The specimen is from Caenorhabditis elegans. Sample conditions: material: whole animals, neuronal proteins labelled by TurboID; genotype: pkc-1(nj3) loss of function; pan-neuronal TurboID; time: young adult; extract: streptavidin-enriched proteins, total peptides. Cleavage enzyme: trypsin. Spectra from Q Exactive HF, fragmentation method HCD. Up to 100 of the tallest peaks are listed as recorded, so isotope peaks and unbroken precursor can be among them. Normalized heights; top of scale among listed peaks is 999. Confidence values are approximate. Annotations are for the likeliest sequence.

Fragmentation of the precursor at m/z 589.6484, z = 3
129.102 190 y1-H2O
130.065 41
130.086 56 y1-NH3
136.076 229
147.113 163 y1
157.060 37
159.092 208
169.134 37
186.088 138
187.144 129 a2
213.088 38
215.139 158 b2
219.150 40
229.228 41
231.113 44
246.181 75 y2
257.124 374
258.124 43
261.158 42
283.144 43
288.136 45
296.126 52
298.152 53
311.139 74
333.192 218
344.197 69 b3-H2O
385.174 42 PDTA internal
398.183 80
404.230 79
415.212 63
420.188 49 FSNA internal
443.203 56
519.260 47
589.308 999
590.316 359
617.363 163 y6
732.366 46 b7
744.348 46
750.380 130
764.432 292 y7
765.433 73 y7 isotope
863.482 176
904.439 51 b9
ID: LTFASPDTAVFSNAVVK
How sure: fairly high
Mods: none; Elemental formula: C81H127N19O25; Calculated mass: 1765.9251 Da; Precursor error: -0.9 ppm; Intensity explained: 29%; Bonds covered: 7 of 16; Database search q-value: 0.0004; Observed mass: 1765.923 Da; Order not fixed by the main ion series: L1-T2, F3-D7, T8-A9, S12-V15